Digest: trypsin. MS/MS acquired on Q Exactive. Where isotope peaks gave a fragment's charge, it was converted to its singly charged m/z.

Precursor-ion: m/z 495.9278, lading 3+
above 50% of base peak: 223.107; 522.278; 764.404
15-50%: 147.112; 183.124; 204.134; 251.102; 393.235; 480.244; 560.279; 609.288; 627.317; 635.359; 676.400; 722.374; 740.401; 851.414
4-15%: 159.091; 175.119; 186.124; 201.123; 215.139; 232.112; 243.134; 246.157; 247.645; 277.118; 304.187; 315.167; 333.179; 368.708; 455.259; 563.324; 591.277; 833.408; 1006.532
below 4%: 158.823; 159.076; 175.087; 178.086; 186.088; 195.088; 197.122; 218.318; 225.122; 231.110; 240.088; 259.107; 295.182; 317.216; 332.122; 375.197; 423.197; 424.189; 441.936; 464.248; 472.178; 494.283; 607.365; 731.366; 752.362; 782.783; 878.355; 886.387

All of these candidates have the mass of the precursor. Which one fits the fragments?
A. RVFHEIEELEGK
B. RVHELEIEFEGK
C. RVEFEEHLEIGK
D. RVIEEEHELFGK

B = RVHELEIEFEGK.

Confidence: almost certain
Marked peaks: y(1) at 147.112; y(2) at 204.134; y(3) at 333.179; y(4) at 480.244; y(5) at 609.288; y(6) at 722.374; y(7) at 851.414; b(3) at 393.235; b(3)²⁺ at 197.122; b(4) at 522.278; b(5) at 635.359; b(6) at 764.404; b(8) at 1006.532; y(2)-H2O at 186.124; y(3)-H2O at 315.167; y(4)-NH3²⁺ at 232.112; y(5)-H2O at 591.277; y(7)-H2O at 833.408; a(4) at 494.283; a(5) at 607.365; int EL-CO at 215.139; int EL-H2O at 225.122; int EL at 243.134; int EF-H2O at 259.107; int EF at 277.118